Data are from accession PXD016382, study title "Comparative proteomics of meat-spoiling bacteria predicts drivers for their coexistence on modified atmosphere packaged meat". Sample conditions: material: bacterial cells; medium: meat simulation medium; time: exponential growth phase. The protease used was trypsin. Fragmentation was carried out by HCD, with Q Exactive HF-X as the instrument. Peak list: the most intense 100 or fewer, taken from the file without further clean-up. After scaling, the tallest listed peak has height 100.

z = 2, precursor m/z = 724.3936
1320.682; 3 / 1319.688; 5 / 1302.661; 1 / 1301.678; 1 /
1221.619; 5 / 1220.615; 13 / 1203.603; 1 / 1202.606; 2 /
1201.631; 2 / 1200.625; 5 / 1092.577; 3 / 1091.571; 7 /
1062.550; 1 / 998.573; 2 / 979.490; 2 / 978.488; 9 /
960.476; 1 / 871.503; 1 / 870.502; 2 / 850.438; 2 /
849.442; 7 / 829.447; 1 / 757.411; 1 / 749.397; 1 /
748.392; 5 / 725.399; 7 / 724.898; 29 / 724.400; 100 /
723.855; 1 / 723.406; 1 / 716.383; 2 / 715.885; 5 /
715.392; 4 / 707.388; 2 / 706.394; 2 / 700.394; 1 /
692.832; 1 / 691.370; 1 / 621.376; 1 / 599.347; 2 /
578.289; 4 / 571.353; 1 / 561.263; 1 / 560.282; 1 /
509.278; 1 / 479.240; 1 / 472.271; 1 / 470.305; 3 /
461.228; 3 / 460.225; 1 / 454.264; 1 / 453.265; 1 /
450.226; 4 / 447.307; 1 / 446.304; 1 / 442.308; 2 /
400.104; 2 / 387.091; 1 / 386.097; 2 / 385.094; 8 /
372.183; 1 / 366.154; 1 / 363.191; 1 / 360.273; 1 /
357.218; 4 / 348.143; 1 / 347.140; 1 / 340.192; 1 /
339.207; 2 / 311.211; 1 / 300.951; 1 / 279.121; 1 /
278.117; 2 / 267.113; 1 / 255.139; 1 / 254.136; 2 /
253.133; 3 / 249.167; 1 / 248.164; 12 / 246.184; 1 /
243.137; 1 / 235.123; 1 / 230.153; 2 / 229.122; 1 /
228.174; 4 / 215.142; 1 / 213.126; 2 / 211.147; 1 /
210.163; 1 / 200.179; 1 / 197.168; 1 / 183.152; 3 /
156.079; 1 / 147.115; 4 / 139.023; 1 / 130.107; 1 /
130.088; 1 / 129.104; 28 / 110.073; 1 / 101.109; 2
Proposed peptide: KVEIETGIQSDTK
Estimated probability: 0.99
Molecular formula: C61H106N16O24 | Mass error: +11.1 ppm | Share of listed intensity explained: 84% | Bond coverage: 12 of 12 | Protein match: HlyD family efflux transporter periplasmic adaptor subunit (RAK27_02255, A0AAW9JQ85) | Taxon: Carnobacterium maltaromaticum | Measured neutral mass: 1446.773 Da
Annotated peaks:
a1: 101.109
y1-H2O: 129.104
y1-NH3: 130.088
y1-H2O M+1: 130.107
y1: 147.115
a2: 200.179
b2-H2O: 210.163
b2-NH3: 211.147
int. EI-CO: 215.142
b2: 228.174
int. VE: 229.122
y2-H2O: 230.153
int. EI: 243.137
y2: 248.164
y2 M+1: 249.167
b3-H2O: 339.207
b3-NH3: 340.192
b3: 357.218
y3: 363.191
int. EIE: 372.183
a4: 442.308
y4: 450.226
b4: 470.305
y5-NH3: 561.263
a5: 571.353
y5: 578.289
b5: 599.347
y6: 691.370
b6: 700.394
precursor-H2O++: 715.392
precursor-NH3++: 715.885
precursor-NH3++ M+1: 716.383
precursor++: 724.400
precursor++ M+1: 724.898
precursor++ M+2: 725.399
y7: 748.392
y7 M+1: 749.397
y8: 849.442
y8 M+1: 850.438
b8: 870.502
b8 M+1: 871.503
y9-H2O: 960.476
y9: 978.488
y9 M+1: 979.490
b9: 998.573
y10: 1091.571
y10 M+1: 1092.577
b11: 1200.625
b11 M+1: 1201.631
y11-H2O: 1202.606
y11-H2O M+1: 1203.603
y11: 1220.615
y11 M+1: 1221.619
b12: 1301.678
y12-NH3: 1302.661
y12: 1319.688
y12 M+1: 1320.682